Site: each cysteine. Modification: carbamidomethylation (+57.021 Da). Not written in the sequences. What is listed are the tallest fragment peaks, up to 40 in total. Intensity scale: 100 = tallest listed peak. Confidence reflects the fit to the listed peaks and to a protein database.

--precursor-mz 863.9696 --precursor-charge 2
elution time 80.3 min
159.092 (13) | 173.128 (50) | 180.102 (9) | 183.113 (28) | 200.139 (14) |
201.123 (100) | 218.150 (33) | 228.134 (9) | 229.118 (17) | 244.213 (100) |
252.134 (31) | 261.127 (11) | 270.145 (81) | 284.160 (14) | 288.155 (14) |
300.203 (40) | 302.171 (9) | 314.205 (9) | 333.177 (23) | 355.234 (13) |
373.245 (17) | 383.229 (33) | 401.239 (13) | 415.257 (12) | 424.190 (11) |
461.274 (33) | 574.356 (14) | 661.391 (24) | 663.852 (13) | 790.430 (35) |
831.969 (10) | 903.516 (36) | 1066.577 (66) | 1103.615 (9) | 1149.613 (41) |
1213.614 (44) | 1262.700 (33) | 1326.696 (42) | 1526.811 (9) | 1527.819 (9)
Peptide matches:
1. VTSILM[+15.9949]YIESIKDAK (0.99)
Modifications: oxidation on M6 | Molecular formula: C77H131N17O25S | Theoretical neutral mass: 1725.9223 Da | Mass error: +1.4 ppm | Intensity explained: 78% | Backbone bonds with an ion: 12 of 14 | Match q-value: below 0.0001
Annotated peaks: a2+ at 173.128, b2-H2O+ at 183.113, y2-H2O+ at 200.139, b2+ at 201.123, y2+ at 218.150, internal LM[+15.9949] at 261.127, b3-H2O+ at 270.145, internal TSI-H2O at 284.160, b3+ at 288.155, internal TSI at 302.171, y3+ at 333.177, a4+ at 373.245, b4-H2O+ at 383.229, b4+ at 401.239, internal TSIL at 415.257, internal LM[+15.9949]Y at 424.190, y4+ at 461.274, y5+ at 574.356, y6+ at 661.391, y11++ at 663.852, y7+ at 790.430, precursor-CH4SO++ at 831.969, y8+ at 903.516, y9+ at 1066.577, y10-CH4SO+ at 1149.613, y10+ at 1213.614, y11-CH4SO+ at 1262.700, y11+ at 1326.696, y13+ at 1526.811, y13+ iso1 at 1527.819

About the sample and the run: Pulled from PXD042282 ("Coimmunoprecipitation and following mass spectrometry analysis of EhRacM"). The analysed material came from Entamoeba histolytica HM-1:IMSS. The sample: strain: HM-1:IMSS; material: trophozoites; genotype: empty vector (pEhEx-HA mock); treatment: DSP crosslinking; medium: BIS medium; extract: anti-HA co-immunoprecipitation eluate. The digesting enzyme was trypsin. Measurements were performed with Orbitrap Fusion Lumos as the instrument.